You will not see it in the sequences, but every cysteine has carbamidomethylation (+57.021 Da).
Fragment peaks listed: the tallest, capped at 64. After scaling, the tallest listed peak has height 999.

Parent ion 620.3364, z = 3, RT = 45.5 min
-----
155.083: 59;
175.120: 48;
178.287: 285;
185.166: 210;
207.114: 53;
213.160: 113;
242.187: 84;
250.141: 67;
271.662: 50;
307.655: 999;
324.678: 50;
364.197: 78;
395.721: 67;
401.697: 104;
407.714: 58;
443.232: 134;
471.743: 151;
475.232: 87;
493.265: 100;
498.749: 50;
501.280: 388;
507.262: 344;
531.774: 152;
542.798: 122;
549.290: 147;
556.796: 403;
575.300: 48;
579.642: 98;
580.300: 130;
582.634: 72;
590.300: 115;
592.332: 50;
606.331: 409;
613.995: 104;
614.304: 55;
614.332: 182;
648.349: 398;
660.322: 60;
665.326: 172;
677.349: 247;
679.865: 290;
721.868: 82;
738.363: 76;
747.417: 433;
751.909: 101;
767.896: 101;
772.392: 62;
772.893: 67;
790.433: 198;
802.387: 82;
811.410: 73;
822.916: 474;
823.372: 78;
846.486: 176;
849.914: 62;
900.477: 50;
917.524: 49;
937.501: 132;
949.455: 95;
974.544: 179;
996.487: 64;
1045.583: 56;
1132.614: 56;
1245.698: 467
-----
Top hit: RRGEDISAGAVVFPAGTR
Certainty: 0.99
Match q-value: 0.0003; Neutral mass: 1857.987 Da
Fragment ions: 175.120 is y1, 250.141 is b4++, 307.655 is b5++, 324.678 is y6++, 364.197 is b6++, 407.714 is b7++, 443.232 is b8++, 471.743 is b9++, 498.749 is b10-NH3++, 501.280 is y5, 507.262 is b10++, 556.796 is b11++, 606.331 is b12++, 614.304 is b5, 614.332 is prec-H2O+++, 648.349 is y6, 679.865 is b13++, 747.417 is y7, 846.486 is y8, 917.524 is y9, 974.544 is y10, 996.487 is b10-NH3, 1045.583 is y11, 1132.614 is y12, 1245.698 is y13

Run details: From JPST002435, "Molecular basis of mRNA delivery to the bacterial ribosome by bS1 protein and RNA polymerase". The biological source of the sample is Escherichia coli. Experimental condition: fraction: peptide SEC fraction 10. Enzyme used for proteolysis: trypsin. Precursors were fragmented using HCD; instrument: Orbitrap Fusion Lumos.